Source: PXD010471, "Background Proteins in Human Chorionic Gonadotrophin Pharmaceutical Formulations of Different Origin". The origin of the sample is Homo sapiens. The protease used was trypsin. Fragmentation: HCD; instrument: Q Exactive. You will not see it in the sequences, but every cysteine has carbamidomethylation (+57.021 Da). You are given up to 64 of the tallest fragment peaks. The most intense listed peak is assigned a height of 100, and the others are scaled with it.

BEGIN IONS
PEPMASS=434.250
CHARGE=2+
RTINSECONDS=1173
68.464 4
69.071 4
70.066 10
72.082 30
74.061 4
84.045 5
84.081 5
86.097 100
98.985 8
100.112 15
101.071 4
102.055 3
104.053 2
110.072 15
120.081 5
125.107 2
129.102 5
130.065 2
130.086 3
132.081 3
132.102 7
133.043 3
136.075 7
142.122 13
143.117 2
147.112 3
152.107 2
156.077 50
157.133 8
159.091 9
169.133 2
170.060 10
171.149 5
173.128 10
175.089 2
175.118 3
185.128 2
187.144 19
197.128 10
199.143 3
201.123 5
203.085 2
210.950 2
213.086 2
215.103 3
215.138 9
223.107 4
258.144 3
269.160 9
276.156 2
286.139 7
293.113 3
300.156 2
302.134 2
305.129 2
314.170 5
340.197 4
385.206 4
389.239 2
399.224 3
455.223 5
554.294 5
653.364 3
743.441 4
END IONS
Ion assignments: y1 +H 156.077, y2 +L 269.160, y3 +A 340.197, y4 +D 455.223, y5 +V 554.294, y6 +V 653.364, b2 +IT 215.138, b2-H2O 197.128, a2 187.144, internal-AL-CO 157.133, internal-VV-CO 171.149, internal-TV-CO 173.128, internal-AL 185.128, internal-VV 199.143, internal-TV 201.123, internal-VD 215.103, internal-VDA 286.139, internal-DAL 300.156, internal-VVD 314.170, internal-VVDA 385.206, internal-VDAL 399.224, V immonium 72.082, T immonium 74.061, L/I immonium 86.097, H immonium 110.072
Ranked matches:
#1 ITVVDALH, very high
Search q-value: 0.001
From protein: Insulin-like growth factor-binding protein 7 (IGFBP7, Q16270)
Specificity: one end was not made by the enzyme
Order taken from the database: I1-T2